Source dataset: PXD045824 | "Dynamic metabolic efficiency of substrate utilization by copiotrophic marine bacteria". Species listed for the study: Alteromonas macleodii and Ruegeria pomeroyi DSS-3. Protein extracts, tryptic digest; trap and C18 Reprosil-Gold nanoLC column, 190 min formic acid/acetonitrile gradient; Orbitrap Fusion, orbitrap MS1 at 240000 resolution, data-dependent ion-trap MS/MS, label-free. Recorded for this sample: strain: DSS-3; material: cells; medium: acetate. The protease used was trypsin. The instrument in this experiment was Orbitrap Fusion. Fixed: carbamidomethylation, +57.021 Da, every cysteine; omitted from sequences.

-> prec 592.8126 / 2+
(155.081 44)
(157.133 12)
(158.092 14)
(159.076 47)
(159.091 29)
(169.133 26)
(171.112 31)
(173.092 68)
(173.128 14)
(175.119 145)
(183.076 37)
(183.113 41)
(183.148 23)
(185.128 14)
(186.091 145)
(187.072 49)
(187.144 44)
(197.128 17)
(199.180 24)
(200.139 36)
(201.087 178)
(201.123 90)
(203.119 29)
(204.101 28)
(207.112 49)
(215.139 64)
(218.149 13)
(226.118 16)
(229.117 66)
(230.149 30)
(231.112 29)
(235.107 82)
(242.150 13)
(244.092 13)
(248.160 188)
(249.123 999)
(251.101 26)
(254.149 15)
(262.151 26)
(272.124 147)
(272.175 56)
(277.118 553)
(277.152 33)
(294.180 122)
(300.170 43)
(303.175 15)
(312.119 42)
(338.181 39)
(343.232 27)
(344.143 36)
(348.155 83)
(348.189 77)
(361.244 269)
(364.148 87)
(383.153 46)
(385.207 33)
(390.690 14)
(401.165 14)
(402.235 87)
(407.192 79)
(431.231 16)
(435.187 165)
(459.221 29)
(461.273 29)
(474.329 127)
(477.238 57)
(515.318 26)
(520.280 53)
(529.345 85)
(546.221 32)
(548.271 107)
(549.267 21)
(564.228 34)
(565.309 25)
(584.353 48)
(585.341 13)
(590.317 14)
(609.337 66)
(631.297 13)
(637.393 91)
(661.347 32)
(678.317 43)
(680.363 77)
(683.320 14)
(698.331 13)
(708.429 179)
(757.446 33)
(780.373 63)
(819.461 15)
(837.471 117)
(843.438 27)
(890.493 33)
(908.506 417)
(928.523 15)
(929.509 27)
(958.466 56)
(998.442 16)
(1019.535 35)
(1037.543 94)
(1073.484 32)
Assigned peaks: a2 (249.123) | b2 (277.118) | y8 (908.506) | y3 (361.244) | y2 (248.160) | y6 (708.429) | internal EA (201.087) | internal AEAY (435.187) | internal AEA (272.124) | y4 (474.329) | y7 (837.471) | y9 (1037.543) | y5 (637.393) | internal EAY (364.148) | b3 (348.155) | internal AY (235.107) | internal AYI (348.189) | internal EA-CO (173.092) | internal LT (215.139) | internal AY-CO (207.112) | internal LT-CO (187.144) | internal EA-H2O (183.076) | y9-H2O (1019.535) | y8-H2O (890.493) | internal YI (277.152) | y2-H2O (230.149) | internal AYIL (461.273) | y3-H2O (343.232) | internal LT-H2O (197.128) | y7-H2O (819.461) | internal EAEA (401.165)
Ranking:
1) FEAEAYILTK - near certain, 99%
Modified residues: none; Elemental formula: C56H85N11O17; Precursor error: -1.6 ppm; Matched intensity: 61%; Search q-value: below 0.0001; Protein's organism: Ruegeria pomeroyi